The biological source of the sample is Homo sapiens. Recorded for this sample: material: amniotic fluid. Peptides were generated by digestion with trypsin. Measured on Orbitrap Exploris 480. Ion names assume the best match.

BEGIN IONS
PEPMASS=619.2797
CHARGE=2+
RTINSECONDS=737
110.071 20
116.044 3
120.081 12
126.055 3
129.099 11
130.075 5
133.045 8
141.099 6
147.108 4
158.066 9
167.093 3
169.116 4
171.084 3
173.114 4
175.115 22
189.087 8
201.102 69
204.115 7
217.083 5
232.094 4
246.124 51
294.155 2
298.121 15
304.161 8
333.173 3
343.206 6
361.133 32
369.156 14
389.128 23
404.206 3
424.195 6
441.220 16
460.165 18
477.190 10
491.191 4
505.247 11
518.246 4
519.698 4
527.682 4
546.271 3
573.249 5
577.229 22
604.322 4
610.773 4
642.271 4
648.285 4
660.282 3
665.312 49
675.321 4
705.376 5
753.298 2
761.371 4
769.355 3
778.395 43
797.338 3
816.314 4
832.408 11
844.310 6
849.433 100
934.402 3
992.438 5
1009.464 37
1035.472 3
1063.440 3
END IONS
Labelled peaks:
mz,ion
110.071,Imm-H
133.045,Imm-C(cam)
201.102,a_1
304.161,y_2
361.133,a_2
389.128,b_2
424.195,y_3-NH3
441.220,y_3
460.165,b_3
573.249,b_4
610.773,precursor-NH3 2+
642.271,b_5-H2O
648.285,y_5-NH3
660.282,b_5
665.312,y_5
761.371,y_6-NH3
778.395,y_6
797.338,b_6
832.408,y_7-NH3
849.433,y_7
934.402,b_7
992.438,y_8-NH3
1009.464,y_8
1063.440,b_8
Best hit: (ac)-WC(cam)ALSHHER (good)
PTMs: acetylation on the N-terminus and carbamidomethylation on C2 | Molecular formula: C53H76N18O15S | Backbone bonds with an ion: 8 of 8 | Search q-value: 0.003 | Species: Homo sapiens | Stretches of unproven order: none